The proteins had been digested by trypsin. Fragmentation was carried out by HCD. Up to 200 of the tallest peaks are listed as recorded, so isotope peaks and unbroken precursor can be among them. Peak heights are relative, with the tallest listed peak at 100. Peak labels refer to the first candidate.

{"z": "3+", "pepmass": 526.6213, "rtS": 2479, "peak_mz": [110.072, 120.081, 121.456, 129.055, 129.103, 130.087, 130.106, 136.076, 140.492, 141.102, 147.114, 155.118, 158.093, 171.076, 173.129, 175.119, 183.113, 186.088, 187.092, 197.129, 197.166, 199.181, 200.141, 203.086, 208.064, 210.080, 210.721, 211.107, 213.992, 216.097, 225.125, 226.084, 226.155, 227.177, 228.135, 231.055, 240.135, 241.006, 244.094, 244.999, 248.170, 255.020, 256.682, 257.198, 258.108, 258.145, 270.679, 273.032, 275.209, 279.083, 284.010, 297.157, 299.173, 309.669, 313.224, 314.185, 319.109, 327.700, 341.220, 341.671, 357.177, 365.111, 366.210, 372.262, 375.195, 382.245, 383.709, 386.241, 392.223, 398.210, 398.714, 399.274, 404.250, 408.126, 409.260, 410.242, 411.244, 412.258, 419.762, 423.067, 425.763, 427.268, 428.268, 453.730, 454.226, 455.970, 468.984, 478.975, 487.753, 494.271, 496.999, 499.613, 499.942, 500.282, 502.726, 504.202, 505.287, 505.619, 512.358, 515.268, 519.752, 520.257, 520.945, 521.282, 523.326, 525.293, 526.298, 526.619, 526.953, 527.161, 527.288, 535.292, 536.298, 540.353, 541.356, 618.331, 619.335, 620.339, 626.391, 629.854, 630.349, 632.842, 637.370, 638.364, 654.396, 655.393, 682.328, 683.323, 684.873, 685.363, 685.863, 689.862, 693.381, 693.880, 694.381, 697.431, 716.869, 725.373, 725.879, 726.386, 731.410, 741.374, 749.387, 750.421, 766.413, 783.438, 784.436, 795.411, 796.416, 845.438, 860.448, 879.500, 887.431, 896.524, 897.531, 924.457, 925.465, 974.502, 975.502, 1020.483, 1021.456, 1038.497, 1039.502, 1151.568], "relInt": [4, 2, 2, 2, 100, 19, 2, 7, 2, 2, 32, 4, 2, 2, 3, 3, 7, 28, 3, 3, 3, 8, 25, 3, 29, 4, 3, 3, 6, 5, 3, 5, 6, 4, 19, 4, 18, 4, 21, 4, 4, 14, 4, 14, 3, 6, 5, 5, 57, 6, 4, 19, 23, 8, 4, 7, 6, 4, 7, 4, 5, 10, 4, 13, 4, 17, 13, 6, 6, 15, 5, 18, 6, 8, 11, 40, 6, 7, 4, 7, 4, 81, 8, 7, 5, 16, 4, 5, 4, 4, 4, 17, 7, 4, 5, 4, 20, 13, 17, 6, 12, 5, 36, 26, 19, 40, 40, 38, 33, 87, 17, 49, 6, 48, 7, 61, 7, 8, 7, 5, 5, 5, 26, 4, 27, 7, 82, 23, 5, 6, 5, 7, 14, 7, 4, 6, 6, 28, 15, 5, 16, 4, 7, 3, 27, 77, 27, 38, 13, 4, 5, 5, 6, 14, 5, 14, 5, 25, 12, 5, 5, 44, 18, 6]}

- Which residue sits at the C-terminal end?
  Lysine, i.e. K.

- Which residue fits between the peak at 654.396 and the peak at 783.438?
  Here the gap is 129.042, a match for glutamate (E) with its residue mass of 129.043.

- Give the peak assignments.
  y1 +K (147.114), y2 +K (275.209), y3 +E (404.250), y4 +M (535.292), y5 +M[Oxidation] (682.328), y5++ (341.671), y6 +L (795.411), y6++ (398.210), y7 +E (924.457), y8 +N (1038.497), y8++ (519.752), y10++ +LI (632.842), y11++ +N (689.862), y12++ +A (725.373), b2 +KA (200.141), b3 +N (314.185), b4 +L (427.268), b5 +I (540.353), b5++ (270.679), b6 +N (654.396), b6++ (327.700), b7 +E (783.438), b7++ (392.223), b8 +L (896.524), y1-H2O (129.103), y1-NH3 (130.087), y2-H2O (257.198), y3-H2O (386.241), y5-CH4SO (618.331), y5-CH4SO++ (309.669), y6-CH4SO (731.410), y6-CH4SO++ (366.210), y7-H2O++ (453.730), y8-CH4SO (974.502), y8-H2O (1020.483), y8-CH4SO++ (487.753), y12-CH4SO++ (693.381), y12-NH3++ (716.869), b2-NH3 (183.113), b3-NH3 (297.157), b4-H2O (409.260), b4-NH3 (410.242), b5-NH3 (523.326), b6-NH3 (637.370), b7-NH3 (766.413), b7-NH3++ (383.709), b8-NH3 (879.500), a4 (399.274), a5 (512.358), parent-CH4SO+++ (505.287), parent-NH3+++ (520.945), parent+++ (526.619), int(AN-CO) (158.093), int(AN) (186.088), int(LI-CO) (199.181), int(NE-CO) (216.097), int(NE-H2O) (226.084), int(LI) (227.177), int(NL) (228.135), int(EK-H2O) (240.135), int(NE) (244.094), int(EK) (258.145), int(M[Oxidation]M) (279.083), int(ANL) (299.173), int(NLI) (341.220), int(INE) (357.177), int(M[Oxidation]ME) (408.126), int(ANLI) (412.258), y1-H2O 13C (130.106), int(AN) 13C (187.092), y6++ 13C (398.714), b4-NH3 13C (411.244), b4 13C (428.268), parent-CH4SO+++ 13C (505.619), y8++ 13C (520.257), parent-NH3+++ 13C (521.282), parent+++ 13C (526.953), parent+++ 13C2 (527.288), y4 13C (536.298), b5 13C (541.356), y5-CH4SO 13C (619.335), b6 13C (655.393), y12-CH4SO++ 13C (693.880), y12-CH4SO++ 13C2 (694.381), y12++ 13C (725.879), y12++ 13C2 (726.386), b7 13C (784.436), y6 13C (796.416), b8 13C (897.531), y7 13C (925.465), y8-CH4SO 13C (975.502), y8 13C (1039.502)

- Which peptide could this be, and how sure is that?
  KANLINELM[Oxidation]MEKK (fairly high)